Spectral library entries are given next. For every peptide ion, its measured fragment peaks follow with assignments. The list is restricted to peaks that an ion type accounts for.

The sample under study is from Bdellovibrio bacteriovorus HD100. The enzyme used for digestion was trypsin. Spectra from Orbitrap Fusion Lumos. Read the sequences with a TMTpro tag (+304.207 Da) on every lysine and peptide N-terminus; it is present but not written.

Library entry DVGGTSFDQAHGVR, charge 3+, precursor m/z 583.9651
- (120.080,455) F immonium
- (234.637,196) y4^2
- (274.186,79) y2
- (305.214,161) tag ion
- (325.672,318) y6-17^2
- (331.208,544) y3
- (391.699,103) y7^2
- (420.241,535) b1
- (451.240,129) y4-17
- (468.268,582) y4
- (519.310,309) b2
- (539.303,598) y5
- (576.329,403) b3
- (633.353,667) b4
- (650.336,297) y6-17
- (667.364,757) y6
- (706.403,122) a5
- (716.388,196) b5-18
- (734.397,384) b5
- (782.390,999) y7
- (803.418,396) b6-18
- (821.431,372) b6
- (929.457,464) y8
- (1016.491,331) y9
- (1083.529,162) b8
- (1231.580,187) y12
Chance of being right: 99%